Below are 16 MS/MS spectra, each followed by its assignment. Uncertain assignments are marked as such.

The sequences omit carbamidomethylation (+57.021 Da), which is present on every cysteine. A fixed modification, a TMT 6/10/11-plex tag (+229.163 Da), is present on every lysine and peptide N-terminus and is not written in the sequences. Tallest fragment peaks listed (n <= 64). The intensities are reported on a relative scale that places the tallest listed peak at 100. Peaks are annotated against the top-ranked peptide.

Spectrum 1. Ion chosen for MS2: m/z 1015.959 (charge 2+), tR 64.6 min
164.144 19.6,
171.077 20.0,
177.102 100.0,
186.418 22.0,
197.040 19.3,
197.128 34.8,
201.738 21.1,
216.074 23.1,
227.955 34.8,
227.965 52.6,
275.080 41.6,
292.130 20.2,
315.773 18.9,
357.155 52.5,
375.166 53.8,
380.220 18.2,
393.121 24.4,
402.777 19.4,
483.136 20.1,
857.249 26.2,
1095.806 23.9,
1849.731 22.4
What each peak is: none made
Top candidate: not identified

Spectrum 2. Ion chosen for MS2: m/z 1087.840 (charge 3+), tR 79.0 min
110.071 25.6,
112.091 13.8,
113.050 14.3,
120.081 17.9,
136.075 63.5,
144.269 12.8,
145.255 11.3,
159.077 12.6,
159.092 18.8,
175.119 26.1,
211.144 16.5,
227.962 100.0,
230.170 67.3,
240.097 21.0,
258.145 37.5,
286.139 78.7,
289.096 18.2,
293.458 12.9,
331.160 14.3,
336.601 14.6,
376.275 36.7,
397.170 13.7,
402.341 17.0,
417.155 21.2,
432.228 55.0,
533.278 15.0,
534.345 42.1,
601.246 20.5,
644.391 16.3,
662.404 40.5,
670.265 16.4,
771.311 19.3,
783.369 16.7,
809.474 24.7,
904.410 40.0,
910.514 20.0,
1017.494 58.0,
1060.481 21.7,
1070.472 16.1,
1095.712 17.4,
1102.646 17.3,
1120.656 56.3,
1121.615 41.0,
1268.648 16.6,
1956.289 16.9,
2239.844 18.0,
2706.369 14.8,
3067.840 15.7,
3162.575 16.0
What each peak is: none made
Top candidate: no confident match

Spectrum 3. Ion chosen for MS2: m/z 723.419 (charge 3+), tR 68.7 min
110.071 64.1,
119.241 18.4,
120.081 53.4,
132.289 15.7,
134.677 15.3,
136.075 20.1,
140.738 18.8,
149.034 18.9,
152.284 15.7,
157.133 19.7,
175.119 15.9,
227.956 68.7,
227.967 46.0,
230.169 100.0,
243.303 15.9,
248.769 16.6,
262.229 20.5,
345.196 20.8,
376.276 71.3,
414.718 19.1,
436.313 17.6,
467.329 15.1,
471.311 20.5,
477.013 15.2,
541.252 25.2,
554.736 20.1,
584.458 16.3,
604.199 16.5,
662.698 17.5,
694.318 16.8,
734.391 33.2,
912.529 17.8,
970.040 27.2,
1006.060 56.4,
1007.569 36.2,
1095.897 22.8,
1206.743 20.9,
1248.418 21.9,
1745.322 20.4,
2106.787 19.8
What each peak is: 376.276: y1 +K, 467.329: y4++ +SLK, 1206.743: y7 +SGE, 912.529: y12++, 345.196: b1 +D, 734.391: b4 +FEL, 120.081: imm. F, 230.169: whole tag
Top candidate: DFELVESGESLKK
Probability: 75%

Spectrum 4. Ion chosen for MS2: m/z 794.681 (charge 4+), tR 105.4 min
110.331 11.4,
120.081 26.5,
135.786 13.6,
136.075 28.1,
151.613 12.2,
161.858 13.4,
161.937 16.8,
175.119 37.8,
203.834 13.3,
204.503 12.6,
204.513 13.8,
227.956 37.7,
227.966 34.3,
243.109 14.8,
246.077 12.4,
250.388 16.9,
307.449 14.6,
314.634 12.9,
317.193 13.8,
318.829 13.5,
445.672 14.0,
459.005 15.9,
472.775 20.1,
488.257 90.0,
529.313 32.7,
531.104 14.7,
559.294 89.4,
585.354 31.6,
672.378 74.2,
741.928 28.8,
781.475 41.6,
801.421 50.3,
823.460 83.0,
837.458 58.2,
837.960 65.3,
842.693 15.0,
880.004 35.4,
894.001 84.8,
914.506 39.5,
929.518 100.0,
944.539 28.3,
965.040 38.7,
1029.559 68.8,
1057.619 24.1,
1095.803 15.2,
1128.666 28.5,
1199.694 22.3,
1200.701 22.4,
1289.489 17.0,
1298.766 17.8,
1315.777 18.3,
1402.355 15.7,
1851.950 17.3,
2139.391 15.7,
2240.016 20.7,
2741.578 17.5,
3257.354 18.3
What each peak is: none made
Top candidate: no peptide assigned

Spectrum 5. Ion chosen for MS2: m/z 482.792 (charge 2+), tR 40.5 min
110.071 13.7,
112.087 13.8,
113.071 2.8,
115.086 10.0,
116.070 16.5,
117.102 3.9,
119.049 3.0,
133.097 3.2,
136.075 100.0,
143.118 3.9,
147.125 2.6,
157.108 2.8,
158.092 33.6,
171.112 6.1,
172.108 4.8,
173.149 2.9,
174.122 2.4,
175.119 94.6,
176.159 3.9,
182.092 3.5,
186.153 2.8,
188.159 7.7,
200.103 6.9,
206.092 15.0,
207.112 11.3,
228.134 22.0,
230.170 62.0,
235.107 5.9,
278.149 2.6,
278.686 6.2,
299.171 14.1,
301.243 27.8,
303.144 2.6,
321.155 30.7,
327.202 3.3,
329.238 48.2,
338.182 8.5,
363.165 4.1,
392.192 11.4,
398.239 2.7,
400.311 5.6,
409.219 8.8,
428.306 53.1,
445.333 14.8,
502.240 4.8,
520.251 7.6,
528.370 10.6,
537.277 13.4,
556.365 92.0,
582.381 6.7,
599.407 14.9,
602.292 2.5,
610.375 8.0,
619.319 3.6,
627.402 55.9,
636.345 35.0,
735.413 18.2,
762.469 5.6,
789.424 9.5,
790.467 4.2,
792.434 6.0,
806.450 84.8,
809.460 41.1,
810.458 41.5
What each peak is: none made
Top candidate: no peptide assigned

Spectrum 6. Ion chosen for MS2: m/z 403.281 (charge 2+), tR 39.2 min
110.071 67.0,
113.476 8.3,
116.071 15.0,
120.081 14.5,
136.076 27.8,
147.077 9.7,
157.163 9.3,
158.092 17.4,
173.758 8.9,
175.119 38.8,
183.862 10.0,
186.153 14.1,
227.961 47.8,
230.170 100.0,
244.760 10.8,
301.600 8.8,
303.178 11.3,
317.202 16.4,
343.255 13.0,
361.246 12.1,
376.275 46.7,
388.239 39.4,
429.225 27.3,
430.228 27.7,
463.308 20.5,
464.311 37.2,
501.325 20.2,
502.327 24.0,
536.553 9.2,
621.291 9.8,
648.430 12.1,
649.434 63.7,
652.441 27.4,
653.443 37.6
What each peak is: none made
Top candidate: no reliable match

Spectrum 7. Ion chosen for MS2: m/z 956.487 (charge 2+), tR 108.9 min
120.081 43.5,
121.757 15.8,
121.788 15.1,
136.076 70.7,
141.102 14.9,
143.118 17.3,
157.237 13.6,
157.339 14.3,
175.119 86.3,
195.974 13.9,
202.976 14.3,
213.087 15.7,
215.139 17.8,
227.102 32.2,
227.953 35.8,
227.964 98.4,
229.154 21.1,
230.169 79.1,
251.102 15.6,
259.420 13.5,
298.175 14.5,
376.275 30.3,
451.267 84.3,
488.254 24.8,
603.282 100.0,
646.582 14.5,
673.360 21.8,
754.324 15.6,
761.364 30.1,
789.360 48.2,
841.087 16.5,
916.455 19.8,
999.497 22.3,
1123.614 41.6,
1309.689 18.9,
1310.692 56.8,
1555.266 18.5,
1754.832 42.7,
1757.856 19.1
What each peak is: 175.119: y1 +R, 451.267: y3 +YL, 1123.614: y9, 1309.689: y10 +W, 488.254: b2 +EE, 603.282: b3 +D, 789.360: b4 +W, 999.497: b6 +PI, 761.364: a4, 298.175: int(PIS), 673.360: int(PISLFD), 120.081: imm. F, 136.076: imm. Y, 230.169: whole tag
Top candidate: EEDWPISLFDYLR
Probability: 95%
Explained intensity: 53% | Protein's organism: Drosophila melanogaster

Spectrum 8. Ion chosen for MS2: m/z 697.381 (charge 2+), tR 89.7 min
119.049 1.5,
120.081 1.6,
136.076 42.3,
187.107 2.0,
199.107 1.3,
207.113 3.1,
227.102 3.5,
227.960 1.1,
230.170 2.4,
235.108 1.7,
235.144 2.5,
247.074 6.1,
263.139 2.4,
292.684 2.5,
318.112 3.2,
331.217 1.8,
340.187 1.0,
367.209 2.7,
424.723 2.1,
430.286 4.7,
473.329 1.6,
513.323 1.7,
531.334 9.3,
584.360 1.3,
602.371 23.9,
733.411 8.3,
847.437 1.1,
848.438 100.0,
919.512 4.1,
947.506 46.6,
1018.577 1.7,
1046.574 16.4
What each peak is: none made
Top candidate: no confident match

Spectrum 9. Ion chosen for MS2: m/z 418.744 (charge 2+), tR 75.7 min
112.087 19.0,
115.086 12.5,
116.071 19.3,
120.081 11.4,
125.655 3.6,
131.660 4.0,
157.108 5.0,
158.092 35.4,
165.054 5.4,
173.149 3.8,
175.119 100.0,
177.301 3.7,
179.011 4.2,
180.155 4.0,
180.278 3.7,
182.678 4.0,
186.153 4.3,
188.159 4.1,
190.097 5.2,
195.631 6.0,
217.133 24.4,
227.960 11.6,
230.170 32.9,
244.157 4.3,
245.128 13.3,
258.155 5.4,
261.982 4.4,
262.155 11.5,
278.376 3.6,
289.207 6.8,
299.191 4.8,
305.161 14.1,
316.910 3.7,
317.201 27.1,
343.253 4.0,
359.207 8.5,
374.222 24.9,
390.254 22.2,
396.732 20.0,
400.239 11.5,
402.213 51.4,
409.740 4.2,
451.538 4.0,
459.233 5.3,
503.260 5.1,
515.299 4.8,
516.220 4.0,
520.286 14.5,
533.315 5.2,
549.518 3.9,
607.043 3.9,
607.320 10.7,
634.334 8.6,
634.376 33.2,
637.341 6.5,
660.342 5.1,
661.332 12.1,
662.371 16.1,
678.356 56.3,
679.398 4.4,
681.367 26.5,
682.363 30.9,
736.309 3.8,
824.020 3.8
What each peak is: none made
Top candidate: none found

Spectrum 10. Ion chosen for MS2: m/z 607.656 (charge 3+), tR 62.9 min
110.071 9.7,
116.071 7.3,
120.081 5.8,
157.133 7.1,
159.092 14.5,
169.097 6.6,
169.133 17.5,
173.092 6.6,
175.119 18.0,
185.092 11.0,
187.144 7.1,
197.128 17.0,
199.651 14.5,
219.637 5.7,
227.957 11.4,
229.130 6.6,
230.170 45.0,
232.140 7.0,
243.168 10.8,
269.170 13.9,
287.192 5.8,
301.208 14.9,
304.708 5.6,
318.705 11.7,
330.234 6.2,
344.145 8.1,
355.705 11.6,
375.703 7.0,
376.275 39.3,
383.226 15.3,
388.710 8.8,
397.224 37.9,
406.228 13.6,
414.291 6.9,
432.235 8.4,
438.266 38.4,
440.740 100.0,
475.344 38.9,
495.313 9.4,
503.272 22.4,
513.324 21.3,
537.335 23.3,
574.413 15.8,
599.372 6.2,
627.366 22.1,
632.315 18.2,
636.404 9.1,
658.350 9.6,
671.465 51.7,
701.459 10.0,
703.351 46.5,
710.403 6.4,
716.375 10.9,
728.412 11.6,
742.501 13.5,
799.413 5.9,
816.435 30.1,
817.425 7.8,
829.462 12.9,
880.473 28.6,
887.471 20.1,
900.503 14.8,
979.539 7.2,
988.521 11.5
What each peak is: none made
Top candidate: unknown

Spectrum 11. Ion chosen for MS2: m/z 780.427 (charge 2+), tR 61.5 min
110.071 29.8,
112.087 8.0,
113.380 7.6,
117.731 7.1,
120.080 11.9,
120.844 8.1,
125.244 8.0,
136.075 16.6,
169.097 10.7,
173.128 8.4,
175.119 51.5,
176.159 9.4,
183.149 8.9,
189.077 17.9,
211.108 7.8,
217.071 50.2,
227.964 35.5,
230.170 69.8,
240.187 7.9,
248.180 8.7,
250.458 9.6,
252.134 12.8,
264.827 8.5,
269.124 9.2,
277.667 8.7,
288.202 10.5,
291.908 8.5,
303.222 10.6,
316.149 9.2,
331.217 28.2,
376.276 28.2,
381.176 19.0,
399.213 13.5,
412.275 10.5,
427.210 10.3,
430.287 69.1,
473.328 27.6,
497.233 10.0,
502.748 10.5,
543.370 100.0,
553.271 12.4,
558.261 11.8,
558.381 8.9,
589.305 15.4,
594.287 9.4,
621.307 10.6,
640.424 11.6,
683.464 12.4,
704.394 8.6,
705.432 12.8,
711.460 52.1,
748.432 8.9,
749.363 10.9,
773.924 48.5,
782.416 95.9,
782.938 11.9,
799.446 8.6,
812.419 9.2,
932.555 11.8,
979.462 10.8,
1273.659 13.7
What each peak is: none made
Top candidate: unknown

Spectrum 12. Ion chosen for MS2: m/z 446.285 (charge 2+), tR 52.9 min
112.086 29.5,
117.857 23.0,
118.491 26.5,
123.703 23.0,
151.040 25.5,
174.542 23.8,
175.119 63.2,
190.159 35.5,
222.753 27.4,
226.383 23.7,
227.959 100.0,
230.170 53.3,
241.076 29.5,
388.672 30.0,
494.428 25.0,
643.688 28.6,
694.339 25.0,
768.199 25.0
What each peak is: none made
Top candidate: unassigned

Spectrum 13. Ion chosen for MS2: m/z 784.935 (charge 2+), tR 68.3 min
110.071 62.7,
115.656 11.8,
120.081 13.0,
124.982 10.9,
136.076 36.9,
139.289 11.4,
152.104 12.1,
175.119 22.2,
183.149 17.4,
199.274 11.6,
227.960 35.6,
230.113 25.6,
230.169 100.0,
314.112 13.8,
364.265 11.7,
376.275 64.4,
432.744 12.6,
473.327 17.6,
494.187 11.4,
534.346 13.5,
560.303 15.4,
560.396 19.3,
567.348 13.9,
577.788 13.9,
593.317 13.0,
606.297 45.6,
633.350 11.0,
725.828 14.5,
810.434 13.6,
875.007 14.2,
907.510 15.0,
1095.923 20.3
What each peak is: none made
Top candidate: no peptide assigned

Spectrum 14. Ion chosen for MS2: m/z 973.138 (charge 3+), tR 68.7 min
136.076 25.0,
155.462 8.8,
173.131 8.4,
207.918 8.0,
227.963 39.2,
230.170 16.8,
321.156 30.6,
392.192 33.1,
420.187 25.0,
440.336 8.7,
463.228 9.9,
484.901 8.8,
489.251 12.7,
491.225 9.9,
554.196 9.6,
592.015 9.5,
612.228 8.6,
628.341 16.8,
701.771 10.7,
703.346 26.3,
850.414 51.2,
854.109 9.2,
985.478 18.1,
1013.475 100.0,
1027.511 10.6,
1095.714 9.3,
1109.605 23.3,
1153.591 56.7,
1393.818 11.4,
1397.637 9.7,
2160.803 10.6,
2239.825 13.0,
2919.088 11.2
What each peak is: none made
Top candidate: unidentified

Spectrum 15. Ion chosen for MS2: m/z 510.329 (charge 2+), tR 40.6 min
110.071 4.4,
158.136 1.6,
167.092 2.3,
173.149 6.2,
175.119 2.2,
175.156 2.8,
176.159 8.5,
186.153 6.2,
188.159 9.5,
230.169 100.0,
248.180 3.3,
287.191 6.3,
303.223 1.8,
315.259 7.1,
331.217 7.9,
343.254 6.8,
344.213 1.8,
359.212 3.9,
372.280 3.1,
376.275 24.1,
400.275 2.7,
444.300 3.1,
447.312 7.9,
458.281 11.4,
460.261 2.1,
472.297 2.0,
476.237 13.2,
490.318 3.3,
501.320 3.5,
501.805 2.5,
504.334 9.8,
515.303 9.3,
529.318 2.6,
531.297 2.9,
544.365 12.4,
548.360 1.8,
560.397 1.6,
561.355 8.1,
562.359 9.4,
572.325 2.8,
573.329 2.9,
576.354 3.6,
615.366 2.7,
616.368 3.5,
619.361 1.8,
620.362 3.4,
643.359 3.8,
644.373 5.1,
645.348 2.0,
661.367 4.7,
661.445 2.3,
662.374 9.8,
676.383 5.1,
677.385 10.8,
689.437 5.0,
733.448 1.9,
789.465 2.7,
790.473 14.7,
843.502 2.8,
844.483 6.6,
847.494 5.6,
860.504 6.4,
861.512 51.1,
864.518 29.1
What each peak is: none made
Top candidate: unassigned

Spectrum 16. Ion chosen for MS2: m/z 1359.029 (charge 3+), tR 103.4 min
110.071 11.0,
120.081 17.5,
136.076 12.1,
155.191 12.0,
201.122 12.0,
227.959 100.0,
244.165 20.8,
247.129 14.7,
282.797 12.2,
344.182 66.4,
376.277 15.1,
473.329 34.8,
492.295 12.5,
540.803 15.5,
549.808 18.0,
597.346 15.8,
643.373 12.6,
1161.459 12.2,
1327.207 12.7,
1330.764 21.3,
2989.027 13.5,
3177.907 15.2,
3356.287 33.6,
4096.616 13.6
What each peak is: none made
Top candidate: no confident match

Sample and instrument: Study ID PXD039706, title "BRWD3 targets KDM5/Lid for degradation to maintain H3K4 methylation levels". Sampled organism(s): Drosophila melanogaster. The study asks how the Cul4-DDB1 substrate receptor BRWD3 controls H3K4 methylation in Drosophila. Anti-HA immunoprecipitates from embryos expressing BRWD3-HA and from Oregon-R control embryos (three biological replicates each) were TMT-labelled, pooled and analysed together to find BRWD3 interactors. Recorded for this sample: material: embryos; time: 18-24 h after egg laying; extract: anti-HA immunoprecipitation; mixed conditions: BRWD3-HA IP and Oregon-R control IP, 3 replicates each. Digested with trypsin. MS2 spectra: HCD, acquired on Orbitrap Fusion.